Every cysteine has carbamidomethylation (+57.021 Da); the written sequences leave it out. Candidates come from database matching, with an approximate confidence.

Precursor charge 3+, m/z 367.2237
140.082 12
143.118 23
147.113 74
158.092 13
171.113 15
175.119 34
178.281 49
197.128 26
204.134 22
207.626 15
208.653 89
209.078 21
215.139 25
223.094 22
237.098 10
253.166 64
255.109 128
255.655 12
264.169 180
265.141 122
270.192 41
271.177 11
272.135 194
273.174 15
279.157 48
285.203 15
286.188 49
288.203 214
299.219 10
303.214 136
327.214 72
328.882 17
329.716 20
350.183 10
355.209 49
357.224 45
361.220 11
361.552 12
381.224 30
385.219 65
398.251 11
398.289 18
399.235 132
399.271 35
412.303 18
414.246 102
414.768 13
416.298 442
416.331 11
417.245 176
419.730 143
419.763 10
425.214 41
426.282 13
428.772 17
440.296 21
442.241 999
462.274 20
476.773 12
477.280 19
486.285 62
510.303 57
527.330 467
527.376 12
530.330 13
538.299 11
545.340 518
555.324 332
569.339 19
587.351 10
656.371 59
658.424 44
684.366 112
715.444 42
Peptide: DRLGLEIRK
Estimated confidence: near certain, 99%
Mods: none | Formula: C47H86N16O14 | Theoretical neutral mass: 1098.6509 Da | Share of listed intensity explained: 77% | Protein's organism: Homo sapiens | Order taken from the database: none
Labelled peaks: internal LG-CO (143.118); y1 (147.113); internal LG (171.113); y3²⁺ (208.653); b2-NH3 (255.109); y4-H2O²⁺ (264.169); internal RL (270.192); b2 (272.135); y4²⁺ (273.174); y2-H2O (285.203); y2-NH3 (286.188); y2 (303.214); internal RLG (327.214); y8³⁺ (328.882); y5²⁺ (329.716); a3 (357.224); prec-H2O³⁺ (361.220); prec-NH3³⁺ (361.552); internal EIR-H2O (381.224); b3 (385.219); y3-H2O (398.289); internal EIR (399.235); y3-NH3 (399.271); a4 (414.246); y7²⁺ (414.768); y3 (416.298); b4-NH3 (425.214); internal RLGL (440.296); b4 (442.241); b8²⁺ (477.280); y4-H2O (527.330); b5-NH3 (538.299); y4 (545.340); b5 (555.324); a6 (656.371); y5 (658.424); b6 (684.366); y6 (715.444)

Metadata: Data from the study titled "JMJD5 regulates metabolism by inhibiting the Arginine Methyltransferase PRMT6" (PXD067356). Species in the dataset: Homo sapiens and Mus musculus. Conditions of this sample: genotype: JMJD5 catalytically dead mutant. The protease here was trypsin. Acquisition: HCD on Orbitrap Fusion Lumos.